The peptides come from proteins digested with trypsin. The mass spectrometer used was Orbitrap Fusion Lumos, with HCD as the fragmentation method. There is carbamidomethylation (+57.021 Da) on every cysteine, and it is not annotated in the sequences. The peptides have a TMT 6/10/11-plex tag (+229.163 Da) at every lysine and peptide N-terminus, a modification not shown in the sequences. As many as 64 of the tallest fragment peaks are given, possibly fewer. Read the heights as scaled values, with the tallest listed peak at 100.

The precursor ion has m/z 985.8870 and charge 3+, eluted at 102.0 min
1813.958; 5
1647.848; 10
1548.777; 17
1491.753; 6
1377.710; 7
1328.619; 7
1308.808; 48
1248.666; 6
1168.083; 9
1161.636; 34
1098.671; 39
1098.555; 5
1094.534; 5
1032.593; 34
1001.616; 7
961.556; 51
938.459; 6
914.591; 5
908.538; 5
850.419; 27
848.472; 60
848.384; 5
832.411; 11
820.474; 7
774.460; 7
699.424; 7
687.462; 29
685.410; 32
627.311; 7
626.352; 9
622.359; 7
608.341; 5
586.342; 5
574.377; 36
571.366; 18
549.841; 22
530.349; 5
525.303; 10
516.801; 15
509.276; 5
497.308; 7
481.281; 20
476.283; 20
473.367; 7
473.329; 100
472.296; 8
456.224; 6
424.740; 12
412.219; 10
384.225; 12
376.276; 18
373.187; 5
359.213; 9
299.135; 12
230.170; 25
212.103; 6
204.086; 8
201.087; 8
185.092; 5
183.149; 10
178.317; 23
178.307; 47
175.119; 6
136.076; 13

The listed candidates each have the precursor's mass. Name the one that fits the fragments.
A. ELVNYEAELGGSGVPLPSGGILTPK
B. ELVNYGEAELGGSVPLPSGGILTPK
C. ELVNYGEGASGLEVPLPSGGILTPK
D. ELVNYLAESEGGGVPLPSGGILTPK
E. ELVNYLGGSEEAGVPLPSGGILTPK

The answer is ELVNYLAESEGGGVPLPSGGILTPK, option D.

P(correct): 0.99
Peak assignments:
y2 473.329
b5 848.472
b6 961.556
y11 1308.808
y9 1098.671
y3 574.377
b7 1032.593
b8 1161.636
b4 685.410
y4 687.462
tag ion 230.170
y9 2+ 549.841
b3 571.366
y1 376.276
b13 1548.777
Y immonium 136.076
int(PSGG) 299.135
int(PSGGI) 412.219
b14 1647.848
int(PSGGIL) 525.303
b1 359.213
int(AE) 201.087
b2 472.296
y8 1001.616
b10 1377.710
a5 820.474
b12 1491.753
b9 1248.666
int(PS) 185.092
int(PLPSGG) 509.276
y7 914.591